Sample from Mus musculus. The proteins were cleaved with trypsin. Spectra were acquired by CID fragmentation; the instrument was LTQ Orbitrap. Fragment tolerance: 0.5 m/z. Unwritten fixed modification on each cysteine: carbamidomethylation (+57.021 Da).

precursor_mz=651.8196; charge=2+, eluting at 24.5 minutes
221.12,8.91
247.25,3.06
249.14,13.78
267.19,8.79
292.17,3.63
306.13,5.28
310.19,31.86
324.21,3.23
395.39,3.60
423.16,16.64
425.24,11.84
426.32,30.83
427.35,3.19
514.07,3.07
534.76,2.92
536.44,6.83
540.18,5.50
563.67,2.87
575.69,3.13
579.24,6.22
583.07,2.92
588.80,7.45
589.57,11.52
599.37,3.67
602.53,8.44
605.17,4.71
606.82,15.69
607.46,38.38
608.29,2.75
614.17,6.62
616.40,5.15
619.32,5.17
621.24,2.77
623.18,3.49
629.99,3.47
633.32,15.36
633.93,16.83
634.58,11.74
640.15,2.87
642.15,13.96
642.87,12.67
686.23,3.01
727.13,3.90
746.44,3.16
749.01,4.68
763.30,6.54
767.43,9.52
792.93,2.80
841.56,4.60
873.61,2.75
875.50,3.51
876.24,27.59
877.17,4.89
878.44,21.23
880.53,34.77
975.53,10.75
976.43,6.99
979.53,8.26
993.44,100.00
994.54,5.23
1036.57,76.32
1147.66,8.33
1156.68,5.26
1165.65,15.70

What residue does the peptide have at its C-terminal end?
K = lysine.

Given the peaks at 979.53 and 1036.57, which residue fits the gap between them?
The spacing of 57.04 matches glycine (G), whose residue mass is 57.02.

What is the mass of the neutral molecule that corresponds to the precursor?
It is 1301.625 Da, since (m/z − 1.00728) × 2 gives that value.

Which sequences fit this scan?
HEGVLNIDDYK [near certain]

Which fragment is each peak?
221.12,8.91 ?
247.25,3.06 ?
249.14,13.78 b2-H2O
267.19,8.79 b2
292.17,3.63 y2-H2O
306.13,5.28 b3-H2O
310.19,31.86 y2
324.21,3.23 b3
395.39,3.60 ?
423.16,16.64 b4
425.24,11.84 y3
426.32,30.83 ?
427.35,3.19 ?
514.07,3.07 ?
534.76,2.92 ?
536.44,6.83 b5
540.18,5.50 y4
563.67,2.87 ?
575.69,3.13 ?
579.24,6.22 ?
583.07,2.92 ?
588.80,7.45 ?
589.57,11.52 ?
599.37,3.67 ?
602.53,8.44 ?
605.17,4.71 ?
606.82,15.69 ?
607.46,38.38 ?
608.29,2.75 ?
614.17,6.62 ?
616.40,5.15 ?
619.32,5.17 ?
621.24,2.77 ?
623.18,3.49 ?
629.99,3.47 ?
633.32,15.36 b6-NH3
633.93,16.83 ?
634.58,11.74 ?
640.15,2.87 ?
642.15,13.96 ?
642.87,12.67 p-H2O²⁺
686.23,3.01 ?
727.13,3.90 ?
746.44,3.16 b7-NH3
749.01,4.68 ?
763.30,6.54 b7
767.43,9.52 y6
792.93,2.80 ?
841.56,4.60 ?
873.61,2.75 ?
875.50,3.51 ?
876.24,27.59 ?
877.17,4.89 ?
878.44,21.23 b8
880.53,34.77 y7
975.53,10.75 b9-H2O
976.43,6.99 ?
979.53,8.26 y8
993.44,100.00 b9
994.54,5.23 b9 13C
1036.57,76.32 y9
1147.66,8.33 y10-H2O
1156.68,5.26 b10
1165.65,15.70 y10

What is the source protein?
Metabotropic glutamate receptor 1 (Grm1, P97772), residues 501 to 511.

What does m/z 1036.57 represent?
Ion: y9. m/z: 1036.57. Corresponds to the last 9 residues (GVLNIDDYK), charge 1+.

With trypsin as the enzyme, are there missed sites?
Zero.